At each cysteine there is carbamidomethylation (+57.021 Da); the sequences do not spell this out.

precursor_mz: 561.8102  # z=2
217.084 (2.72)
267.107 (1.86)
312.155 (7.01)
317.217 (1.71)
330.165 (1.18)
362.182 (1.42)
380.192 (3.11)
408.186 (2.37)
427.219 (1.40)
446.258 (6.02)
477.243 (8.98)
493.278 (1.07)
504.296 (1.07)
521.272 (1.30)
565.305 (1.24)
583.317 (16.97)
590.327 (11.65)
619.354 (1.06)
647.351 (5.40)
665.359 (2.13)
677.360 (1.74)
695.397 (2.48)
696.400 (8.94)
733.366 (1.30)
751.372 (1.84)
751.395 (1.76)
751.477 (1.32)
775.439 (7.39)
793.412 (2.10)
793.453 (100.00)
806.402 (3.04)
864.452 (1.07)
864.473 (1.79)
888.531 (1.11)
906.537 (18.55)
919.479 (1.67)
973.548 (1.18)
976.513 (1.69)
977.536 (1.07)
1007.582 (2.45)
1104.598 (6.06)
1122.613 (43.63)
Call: DTLPLHELGK
Match confidence: very high, 99%
Close rivals: none
Precursor mass error: -2.0 ppm | Backbone bonds with an ion: 9 of 9 | From protein: Band 7 protein (Amuc_0578, B2UPD8)
Interpreted peaks:
y3: 317.217
y4: 446.258
y5: 583.317
y6: 696.400
y7: 793.453
y8: 906.537
y9: 1007.582
y9(2+): 504.296
b2: 217.084
b3: 330.165
b4: 427.219
b6: 677.360
b7: 806.402
b8: 919.479
b9: 976.513
y5-H2O: 565.305
y7-H2O: 775.439
y8-H2O: 888.531
b3-H2O: 312.155
precursor: 1122.613
HE internal: 267.107
LHE-H2O internal: 362.182
LHE internal: 380.192
PLHE internal: 477.243
LHEL internal: 493.278
PLHEL internal: 590.327
PLHELG internal: 647.351

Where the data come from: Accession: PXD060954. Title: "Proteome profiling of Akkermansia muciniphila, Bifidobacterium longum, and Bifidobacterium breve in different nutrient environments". organism=Akkermansia muciniphila ATCC BAA-835. Experimental condition: strain: ATCC BAA-835; treatment: monoculture; medium: BHI base medium; material: cell pellet; time: 24 h. Digestion was done with trypsin. The instrument in this experiment was timsTOF Pro.